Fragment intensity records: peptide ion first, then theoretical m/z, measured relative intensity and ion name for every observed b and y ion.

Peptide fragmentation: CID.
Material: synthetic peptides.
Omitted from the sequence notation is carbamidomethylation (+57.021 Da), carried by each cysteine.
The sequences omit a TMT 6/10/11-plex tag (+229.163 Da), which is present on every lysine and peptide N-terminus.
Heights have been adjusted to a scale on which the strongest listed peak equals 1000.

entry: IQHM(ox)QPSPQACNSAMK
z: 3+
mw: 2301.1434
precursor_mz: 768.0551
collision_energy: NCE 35
peak_mz: [304.690, 343.254, 376.276, 378.207, 442.237, 470.233, 471.313, 490.763, 505.752, 507.316, 534.279, 569.781, 578.353, 608.372, 618.307, 646.835, 665.385, 710.350, 755.407, 779.428, 819.390, 862.906, 883.466, 898.424, 916.426, 939.459, 963.945, 980.455, 980.518, 1010.496, 1067.551, 1235.607, 1322.639, 1363.699, 1419.692]
I: [91, 45, 295, 159, 341, 45, 205, 45, 91, 386, 364, 23, 273, 205, 1000, 773, 386, 432, 205, 227, 523, 250, 341, 159, 45, 341, 182, 45, 23, 341, 273, 159, 45, 23, 45]
annotation: ["b3++", "b1", "y1", "b4++", "b5++", "y6++", "b2", "b6++", "y7++", "y2", "b7++", "y8++", "y3", "b3", "y9++", "b9++", "y4", "y11++", "b4", "y5", "b12++", "b13++", "b5", "b14++", "y14++", "y6", "b15++", "y15++", "b6", "y7", "b7", "y9", "y10", "b10", "y11"]

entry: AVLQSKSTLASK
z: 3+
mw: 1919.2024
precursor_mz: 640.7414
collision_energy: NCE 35
peak_mz: [301.207, 374.742, 376.276, 400.276, 463.308, 513.360, 534.345, 543.358, 586.874, 596.887, 647.429, 693.940, 704.432, 728.450, 729.458, 748.477, 760.974, 772.974, 810.508, 835.509, 1085.708, 1192.767, 1279.799, 1386.872, 1407.857, 1457.909]
I: [346, 12, 271, 420, 481, 333, 679, 605, 346, 247, 309, 691, 309, 86, 654, 235, 1000, 161, 827, 395, 25, 12, 25, 25, 12, 25]
annotation: ["b1", "y5++", "y1", "b2", "y2", "b3", "y3", "b6++", "b7++", "y7++", "y4", "b9++", "y9++", "b5", "b10++", "y5", "y10++", "b11++", "y11++", "y6", "b6", "y7", "y8", "b9", "y9", "b10"]

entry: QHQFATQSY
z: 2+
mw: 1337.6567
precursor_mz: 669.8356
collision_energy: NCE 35
peak_mz: [269.113, 358.229, 385.711, 397.172, 421.230, 471.753, 495.288, 498.219, 535.783, 569.257, 579.299, 623.346, 716.325, 770.415, 841.452, 844.384, 942.500, 981.442, 1070.558]
I: [30, 60, 230, 60, 420, 260, 250, 80, 960, 60, 1000, 310, 70, 350, 600, 60, 300, 30, 40]
annotation: ["y2", "b1", "b4++", "y3", "b5++", "b6++", "b2", "y4", "b7++", "y5", "b8++", "b3", "y6", "b4", "b5", "y7", "b6", "y8", "b7"]

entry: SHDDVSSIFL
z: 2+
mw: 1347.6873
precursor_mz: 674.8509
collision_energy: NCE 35
peak_mz: [279.170, 392.254, 435.711, 479.286, 535.769, 566.318, 569.288, 609.304, 665.387, 684.315, 783.383, 870.415, 957.448, 1070.532]
I: [132, 88, 103, 265, 309, 29, 29, 1000, 118, 15, 88, 44, 59, 265]
annotation: ["y2", "y3", "b6++", "y4", "b8++", "y5", "b3", "b9++", "y6", "b4", "b5", "b6", "b7", "b8"]

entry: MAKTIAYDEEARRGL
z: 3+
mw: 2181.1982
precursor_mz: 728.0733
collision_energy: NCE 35
peak_mz: [286.685, 345.224, 351.206, 361.211, 395.257, 415.728, 432.248, 445.780, 473.241, 501.326, 502.322, 537.841, 554.773, 572.363, 590.291, 619.373, 646.833, 676.886, 697.357, 701.405, 741.407, 789.506, 805.929, 830.448, 841.447, 875.986, 890.553, 911.505, 919.498, 945.475, 997.548, 1003.637, 1026.059, 1074.675, 1108.538, 1179.575, 1237.738, 1352.765, 1481.807]
I: [127, 76, 114, 51, 101, 734, 51, 101, 139, 76, 392, 253, 63, 190, 89, 190, 63, 1000, 304, 329, 114, 51, 468, 203, 152, 63, 63, 190, 177, 63, 63, 266, 38, 51, 25, 38, 25, 380, 25]
annotation: ["y5++", "y3", "y6++", "b1", "b3++", "y7++", "b2", "b4++", "y8++", "y4", "b5++", "b6++", "y9++", "y5", "y10++", "b7++", "y11++", "b8++", "y12++", "y6", "b9++", "b3", "b10++", "y7", "b11++", "y13++", "b4", "y14++", "b12++", "y8", "b13++", "b5", "b14++", "b6", "y9", "y10", "b7", "b8", "b9"]

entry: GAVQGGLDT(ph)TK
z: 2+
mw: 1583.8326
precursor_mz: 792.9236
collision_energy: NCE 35
peak_mz: [287.192, 358.229, 376.276, 457.297, 472.239, 477.323, 564.779, 585.356, 614.313, 642.377, 649.831, 658.337, 699.399, 773.364, 812.483, 886.448, 927.510, 943.470, 1000.491, 1108.524, 1128.550, 1209.571, 1227.618]
I: [40, 130, 250, 230, 20, 1000, 20, 310, 20, 180, 20, 180, 200, 80, 150, 40, 820, 60, 150, 20, 20, 40, 80]
annotation: ["b1", "b2", "y1", "b3", "y6++", "y2", "y8++", "b4", "y9++", "b5", "y10++", "y3", "b6", "y4", "b7", "y5", "b8", "y6", "y7", "b9", "y8", "b10", "y9"]

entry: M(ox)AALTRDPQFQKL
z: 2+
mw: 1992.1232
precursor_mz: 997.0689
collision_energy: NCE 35
peak_mz: [489.360, 615.329, 617.418, 630.867, 632.364, 733.412, 737.933, 752.893, 764.487, 773.451, 808.970, 889.513, 892.545, 931.522, 989.598, 1004.540, 1104.625, 1260.726, 1504.778]
I: [222, 56, 111, 167, 56, 56, 111, 56, 278, 167, 222, 167, 111, 778, 1000, 500, 167, 56, 56]
annotation: ["y2", "b9++", "y3", "y8++", "b4", "b5", "y10++", "b11++", "y4", "y11++", "y12++", "b6", "y5", "b12++", "y6", "b7", "y7", "y8", "b11"]